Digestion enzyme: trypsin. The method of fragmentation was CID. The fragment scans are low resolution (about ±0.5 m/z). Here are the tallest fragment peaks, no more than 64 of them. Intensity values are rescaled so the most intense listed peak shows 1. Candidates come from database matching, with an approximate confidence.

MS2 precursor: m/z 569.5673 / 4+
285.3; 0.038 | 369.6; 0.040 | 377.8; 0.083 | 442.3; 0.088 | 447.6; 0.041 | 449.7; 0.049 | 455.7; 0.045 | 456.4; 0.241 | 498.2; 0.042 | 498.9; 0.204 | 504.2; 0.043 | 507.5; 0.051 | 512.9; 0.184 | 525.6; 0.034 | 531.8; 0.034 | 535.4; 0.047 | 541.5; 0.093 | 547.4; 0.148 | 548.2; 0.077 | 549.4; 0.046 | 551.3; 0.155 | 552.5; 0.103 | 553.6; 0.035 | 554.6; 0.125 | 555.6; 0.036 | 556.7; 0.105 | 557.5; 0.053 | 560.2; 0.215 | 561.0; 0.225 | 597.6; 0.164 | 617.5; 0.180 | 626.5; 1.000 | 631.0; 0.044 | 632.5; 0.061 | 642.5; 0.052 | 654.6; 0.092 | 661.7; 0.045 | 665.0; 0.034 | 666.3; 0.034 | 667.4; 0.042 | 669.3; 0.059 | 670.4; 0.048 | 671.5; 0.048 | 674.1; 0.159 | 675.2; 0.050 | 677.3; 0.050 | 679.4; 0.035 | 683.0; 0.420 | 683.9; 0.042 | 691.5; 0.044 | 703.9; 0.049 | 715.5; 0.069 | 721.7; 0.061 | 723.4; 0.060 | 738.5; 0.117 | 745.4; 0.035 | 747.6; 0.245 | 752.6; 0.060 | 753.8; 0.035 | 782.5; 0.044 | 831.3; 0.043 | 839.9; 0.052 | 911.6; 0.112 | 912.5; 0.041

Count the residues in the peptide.
Its length is 20 residues.

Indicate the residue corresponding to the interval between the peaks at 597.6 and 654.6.
The peaks are 57.0 apart, matching glycine (G) with residue mass 57.0.

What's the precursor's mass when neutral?
Take the m/z, subtract 1.00728, multiply what remains by 4, and you get 2274.240 Da.

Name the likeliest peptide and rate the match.
IDRIVGQEIGTPLTDILEHR
Estimated confidence: 0.99

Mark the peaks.
626.5,y11++
683.0,y12++
747.6,y13++ or b14++
456.4,b8++
498.9,y8++ or y13+++
512.9,b9++
617.5,y11-H2O++
597.6,b5+
674.1,y12-H2O++
547.4,y9++
554.6,y4+
738.5,b14-H2O++ or y13-H2O++
911.6,b8+
541.5,b10++ or y14+++
654.6,b6+
442.3,y7++
667.4,y5+
912.5,b8+ 13C
555.6,y4+ 13C

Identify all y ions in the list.
y4, y5, y7, y9, y11 and y12.